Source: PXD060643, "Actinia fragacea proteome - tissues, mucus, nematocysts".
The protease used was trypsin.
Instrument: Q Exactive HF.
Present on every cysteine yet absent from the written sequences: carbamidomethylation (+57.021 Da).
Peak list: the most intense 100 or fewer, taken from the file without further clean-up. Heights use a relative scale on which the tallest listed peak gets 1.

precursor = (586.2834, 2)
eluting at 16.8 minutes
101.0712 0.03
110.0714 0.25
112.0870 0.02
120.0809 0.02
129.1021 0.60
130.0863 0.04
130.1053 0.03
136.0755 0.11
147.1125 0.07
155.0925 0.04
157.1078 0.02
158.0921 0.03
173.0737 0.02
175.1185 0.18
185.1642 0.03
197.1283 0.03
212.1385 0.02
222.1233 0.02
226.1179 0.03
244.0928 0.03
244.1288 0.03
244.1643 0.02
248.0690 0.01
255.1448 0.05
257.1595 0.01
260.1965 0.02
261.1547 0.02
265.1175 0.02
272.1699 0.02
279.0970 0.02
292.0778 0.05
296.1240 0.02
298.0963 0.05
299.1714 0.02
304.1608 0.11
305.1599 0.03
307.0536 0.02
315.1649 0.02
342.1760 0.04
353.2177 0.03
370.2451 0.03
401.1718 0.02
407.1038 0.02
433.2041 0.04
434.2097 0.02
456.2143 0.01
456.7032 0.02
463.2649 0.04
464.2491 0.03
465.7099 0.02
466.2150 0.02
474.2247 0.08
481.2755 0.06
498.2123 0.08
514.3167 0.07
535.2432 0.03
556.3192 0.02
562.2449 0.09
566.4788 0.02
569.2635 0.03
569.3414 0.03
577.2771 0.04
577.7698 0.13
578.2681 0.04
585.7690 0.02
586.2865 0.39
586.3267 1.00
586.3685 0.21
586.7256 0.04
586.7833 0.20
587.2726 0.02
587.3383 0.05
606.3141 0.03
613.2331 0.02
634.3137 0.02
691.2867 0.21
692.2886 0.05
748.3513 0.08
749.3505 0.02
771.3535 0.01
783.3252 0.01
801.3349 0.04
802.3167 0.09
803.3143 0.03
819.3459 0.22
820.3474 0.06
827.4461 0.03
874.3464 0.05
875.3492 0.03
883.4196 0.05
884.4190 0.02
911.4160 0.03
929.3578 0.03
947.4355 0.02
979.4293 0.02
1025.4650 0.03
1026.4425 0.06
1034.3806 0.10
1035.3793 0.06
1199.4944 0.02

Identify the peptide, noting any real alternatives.
[Gln->pyro-Glu]-QLKQEEEER
Match confidence: secure

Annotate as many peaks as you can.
{"101.0712": "immonium Q", "112.0870": "immonium R-NH3", "157.1078": "y1-H2O", "158.0921": "y1-NH3", "175.1185": "y1", "197.1283": "a2", "304.1608": "y2", "353.2177": "b3", "370.2451": "internal-LKQ", "401.1718": "y6-H2O^2+", "433.2041": "y3", "434.2097": "y3 iso1", "463.2649": "b4-H2O", "464.2491": "b4-NH3", "465.7099": "y7-NH3^2+", "466.2150": "y7-NH3^2+ iso1", "474.2247": "y7^2+", "481.2755": "b4", "562.2449": "y4", "577.2771": "prec-H2O^2+", "577.7698": "prec-NH3^2+", "578.2681": "prec-NH3^2+ iso1", "691.2867": "y5", "692.2886": "y5 iso1", "801.3349": "y6-H2O", "802.3167": "y6-NH3", "803.3143": "y6-NH3 iso1", "819.3459": "y6", "820.3474": "y6 iso1", "947.4355": "y7", "979.4293": "b8-H2O"}

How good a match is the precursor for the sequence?
Compared with the calculated m/z (586.2831), the error amounts to +0.5 ppm.